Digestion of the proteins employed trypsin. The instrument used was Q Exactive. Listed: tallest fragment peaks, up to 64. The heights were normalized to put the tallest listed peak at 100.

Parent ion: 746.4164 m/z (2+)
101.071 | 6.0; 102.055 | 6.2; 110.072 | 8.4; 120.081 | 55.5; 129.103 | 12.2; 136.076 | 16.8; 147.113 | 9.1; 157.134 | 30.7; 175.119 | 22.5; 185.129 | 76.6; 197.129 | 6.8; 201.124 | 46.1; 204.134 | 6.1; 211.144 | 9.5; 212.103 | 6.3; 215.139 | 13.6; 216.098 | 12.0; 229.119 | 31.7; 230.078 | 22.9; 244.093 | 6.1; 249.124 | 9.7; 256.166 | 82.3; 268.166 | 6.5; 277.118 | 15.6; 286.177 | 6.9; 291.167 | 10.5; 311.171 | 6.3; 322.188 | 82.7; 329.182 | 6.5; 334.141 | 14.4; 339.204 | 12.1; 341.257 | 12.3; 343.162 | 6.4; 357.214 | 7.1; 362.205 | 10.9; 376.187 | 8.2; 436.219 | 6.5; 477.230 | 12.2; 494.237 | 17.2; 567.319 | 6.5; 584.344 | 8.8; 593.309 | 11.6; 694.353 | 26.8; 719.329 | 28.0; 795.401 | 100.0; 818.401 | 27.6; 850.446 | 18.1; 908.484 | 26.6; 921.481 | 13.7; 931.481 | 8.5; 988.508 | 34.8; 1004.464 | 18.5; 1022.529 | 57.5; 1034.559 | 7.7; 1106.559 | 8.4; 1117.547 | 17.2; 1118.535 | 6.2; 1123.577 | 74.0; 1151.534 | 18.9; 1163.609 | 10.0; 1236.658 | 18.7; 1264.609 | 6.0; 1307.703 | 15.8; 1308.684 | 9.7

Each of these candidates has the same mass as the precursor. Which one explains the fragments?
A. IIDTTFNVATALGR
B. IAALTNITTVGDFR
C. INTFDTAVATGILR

Pick B, IAALTNITTVGDFR.

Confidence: secure, 99%
Fragment annotation:
imm(F) 120.081
a2 157.134
y1 175.119
b2 185.129
int(LT-H2O) 197.129
int(TV) 201.124
int(LT) 215.139
int(TN) 216.098
b3 256.166
int(ALT-H2O) 268.166
int(ALT) 286.177
int(LTN-H2O) 311.171
y2 322.188
int(LTN) 329.182
int(AALT) 357.214
y4 494.237
b6-NH3 567.319
b6 584.344
y5 593.309
y6 694.353
y7 795.401
y8 908.484
y9 1022.529
y10-NH3 1106.559
y10 1123.577
y11 1236.658
y12 1307.703
Probable second peptide in the scan: DLFEGLVNQDASGK (2+), giving y1 147.113, y2 204.134, b2 229.119, y3 291.167, y4 362.205, b3 376.187, y5 477.230, y7 719.329, y8 818.401, y9 931.481, y10 988.508, y11 1117.547